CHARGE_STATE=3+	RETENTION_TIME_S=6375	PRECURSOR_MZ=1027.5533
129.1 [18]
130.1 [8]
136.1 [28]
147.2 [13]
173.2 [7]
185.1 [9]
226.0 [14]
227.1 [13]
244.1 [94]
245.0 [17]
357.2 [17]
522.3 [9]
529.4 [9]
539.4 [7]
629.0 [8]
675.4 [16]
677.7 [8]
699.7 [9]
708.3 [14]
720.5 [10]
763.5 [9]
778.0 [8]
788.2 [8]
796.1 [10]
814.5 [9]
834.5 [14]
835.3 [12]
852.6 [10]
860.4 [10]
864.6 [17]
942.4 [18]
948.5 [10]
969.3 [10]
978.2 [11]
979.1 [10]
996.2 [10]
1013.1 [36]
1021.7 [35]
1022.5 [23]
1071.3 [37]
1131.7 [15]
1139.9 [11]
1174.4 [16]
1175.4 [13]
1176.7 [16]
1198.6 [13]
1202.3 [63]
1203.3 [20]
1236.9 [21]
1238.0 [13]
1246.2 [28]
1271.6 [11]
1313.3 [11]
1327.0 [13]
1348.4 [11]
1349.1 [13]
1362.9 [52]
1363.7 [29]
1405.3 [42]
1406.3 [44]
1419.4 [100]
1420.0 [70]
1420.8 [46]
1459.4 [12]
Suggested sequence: FVIRNIVEAAAVRDISEASVFDSYALPK [near certain, 99%]
Neutral mass: 3079.638 Da
Annotated peaks:
* 129.1 = y1-H2O
* 136.1 = Y immonium
* 147.2 = y1
* 244.1 = y2
* 357.2 = y3
* 629.0 = b17+++
* 720.5 = b13++
* 778.0 = b14++
* 814.5 = a7
* 834.5 = b15++
* 942.4 = b17++
* 978.2 = b18++
* 1071.3 = b20++
* 1202.3 = b22++
* 1362.9 = b25++
* 1419.4 = b26++

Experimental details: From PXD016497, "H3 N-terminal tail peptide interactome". The sample was sourced from Xenopus laevis. Conditions of this sample: material: egg extract; extract: biotinylated H3.3 N-terminal tail peptide pull-down, streptavidin beads. The protease used was trypsin. How were the spectra acquired? On Orbitrap Fusion, using HCD. Fragment m/z values are accurate only to about 0.5.